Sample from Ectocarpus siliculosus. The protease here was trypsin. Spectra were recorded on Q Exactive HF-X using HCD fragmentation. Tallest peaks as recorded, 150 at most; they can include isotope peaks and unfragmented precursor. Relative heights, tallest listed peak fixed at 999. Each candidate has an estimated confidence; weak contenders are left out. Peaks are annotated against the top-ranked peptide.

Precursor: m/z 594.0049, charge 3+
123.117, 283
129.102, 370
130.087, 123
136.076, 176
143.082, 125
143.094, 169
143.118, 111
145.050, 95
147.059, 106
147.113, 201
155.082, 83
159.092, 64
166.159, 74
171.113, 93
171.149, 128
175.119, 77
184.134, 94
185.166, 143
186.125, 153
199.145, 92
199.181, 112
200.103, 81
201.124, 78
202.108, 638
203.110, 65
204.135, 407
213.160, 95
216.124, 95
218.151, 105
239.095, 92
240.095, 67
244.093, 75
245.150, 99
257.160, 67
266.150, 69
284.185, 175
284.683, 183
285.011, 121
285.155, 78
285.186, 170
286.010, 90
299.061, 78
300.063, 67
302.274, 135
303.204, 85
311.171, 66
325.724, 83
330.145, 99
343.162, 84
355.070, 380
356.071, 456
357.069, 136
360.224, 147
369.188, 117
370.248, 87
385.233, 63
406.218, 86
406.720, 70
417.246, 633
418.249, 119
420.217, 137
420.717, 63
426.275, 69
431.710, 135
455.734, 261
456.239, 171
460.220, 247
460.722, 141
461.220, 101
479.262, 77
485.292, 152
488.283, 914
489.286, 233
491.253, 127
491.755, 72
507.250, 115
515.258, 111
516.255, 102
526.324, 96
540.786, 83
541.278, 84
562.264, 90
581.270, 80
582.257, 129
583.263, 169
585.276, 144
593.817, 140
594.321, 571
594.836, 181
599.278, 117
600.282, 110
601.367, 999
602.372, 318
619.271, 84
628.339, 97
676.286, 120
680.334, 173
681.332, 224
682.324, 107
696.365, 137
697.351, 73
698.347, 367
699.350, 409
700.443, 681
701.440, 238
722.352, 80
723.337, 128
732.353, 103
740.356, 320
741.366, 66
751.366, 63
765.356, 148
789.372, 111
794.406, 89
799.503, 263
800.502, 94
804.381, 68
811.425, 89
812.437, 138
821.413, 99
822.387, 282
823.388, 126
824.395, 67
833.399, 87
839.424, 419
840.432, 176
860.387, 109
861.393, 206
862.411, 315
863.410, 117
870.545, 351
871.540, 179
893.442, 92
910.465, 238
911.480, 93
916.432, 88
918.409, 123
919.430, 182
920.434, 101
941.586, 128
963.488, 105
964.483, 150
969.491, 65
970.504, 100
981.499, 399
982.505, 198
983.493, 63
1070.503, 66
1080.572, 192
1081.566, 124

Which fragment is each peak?
ion	m/z
y1	147.113
y2	204.135
y3	303.204
y4	360.224
y5	417.246
y6	488.283
y7	601.367
y8	700.443
y9	799.503
y10	870.545
y11	941.586
b2	143.082
b3	200.103
b8	740.356
b9	839.424
b10	910.465
b11	981.499
b12	1080.572
y1-H2O	129.102
y1-NH3	130.087
y2-H2O	186.125
b6-H2O	479.262
b8-H2O	722.352
b8-NH3	723.337
b9-H2O	821.413
b10-NH3	893.442
b11-H2O	963.488
b11-NH3	964.483
int. NVA	285.155
int. VEN	343.162
y5 M+1	418.249
y6 M+1	489.286
y7 M+1	602.372
y8 M+1	701.440
b8 M+1	741.366
y9 M+1	800.502
b9 M+1	840.432
b11 M+1	982.505
b12 M+1	1081.566

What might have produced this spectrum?
#1 AAGPTVENVAAVVLAGGVGK 99%

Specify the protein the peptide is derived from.
2-C-methyl-D-erythritol 4-phosphate cytidylyltransferase, chloroplastic (CMS, D7G3Q7), residues 51 to 70.

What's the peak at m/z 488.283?
The peak at m/z 488.283 is assigned to y6, which represents the last 6 residues (AGGVGK), charge 1+.

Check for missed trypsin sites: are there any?
There are none.

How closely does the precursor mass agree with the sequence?
Computed m/z 594.0036, giving +2.1 ppm error.